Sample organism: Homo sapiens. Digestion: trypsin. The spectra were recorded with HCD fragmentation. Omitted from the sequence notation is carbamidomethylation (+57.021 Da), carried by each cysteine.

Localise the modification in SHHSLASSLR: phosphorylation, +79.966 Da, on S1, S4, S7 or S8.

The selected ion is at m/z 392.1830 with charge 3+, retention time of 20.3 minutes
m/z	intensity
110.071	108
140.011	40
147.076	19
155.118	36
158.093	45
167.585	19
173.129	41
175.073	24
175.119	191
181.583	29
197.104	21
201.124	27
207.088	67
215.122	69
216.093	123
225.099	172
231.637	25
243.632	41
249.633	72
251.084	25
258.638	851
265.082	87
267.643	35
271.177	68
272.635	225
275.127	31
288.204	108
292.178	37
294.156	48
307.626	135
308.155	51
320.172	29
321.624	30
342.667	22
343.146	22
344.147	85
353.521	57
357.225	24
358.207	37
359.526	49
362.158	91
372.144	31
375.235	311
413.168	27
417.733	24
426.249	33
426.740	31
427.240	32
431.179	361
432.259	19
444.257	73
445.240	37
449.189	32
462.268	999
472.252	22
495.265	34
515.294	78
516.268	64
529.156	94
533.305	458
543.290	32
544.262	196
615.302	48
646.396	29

The position is S4, as in SHHS(ph)LASSLR. Agreement with b3^2+ at 181.583, b2 at 225.099 and b3 at 362.158 is found for S4 but not for S1. Supporting ion data: y4 at 462.268, b4 at 529.156 and y5 at 533.305. Fit: S4, not S7. Putting the modification on S4 matches y3 at 375.235, y4 at 462.268 and y5 at 533.305; putting it on S8 does not.

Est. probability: 0.99
Fragment assignments: 462.27 y4; 533.31 y5; 431.18 b4-H3PO4; 375.24 y3; 272.64 b5-H3PO4^2+; 544.26 y9^2+; 175.12 y1; 225.10 b2; 216.09 b4-H3PO4^2+; 288.20 y2; 110.07 Imm-H; 529.16 b4; 362.16 b3; 265.08 b4^2+; 344.15 b3-H2O; 515.29 y5-H2O; 444.26 y4-H2O; 271.18 y2-NH3; 207.09 b2-H2O; 308.16 b6-H3PO4^2+; 359.53 precursor-H3PO4^3+; 615.30 b6-H3PO4; 158.09 y1-NH3; 173.13 SL-CO internal; 358.21 y3-NH3; 445.24 y4-NH3; 495.27 y9-H3PO4^2+; 427.24 y8-H3PO4^2+ iso1; 426.74 y8-H3PO4^2+; 275.13 HH internal; 321.62 b5^2+; 646.40 y6; 181.58 b3^2+; 201.12 SL internal; 231.64 y4^2+; 175.07 SS internal; 357.23 y3-H2O; 197.10 a2; 147.08 SS-CO internal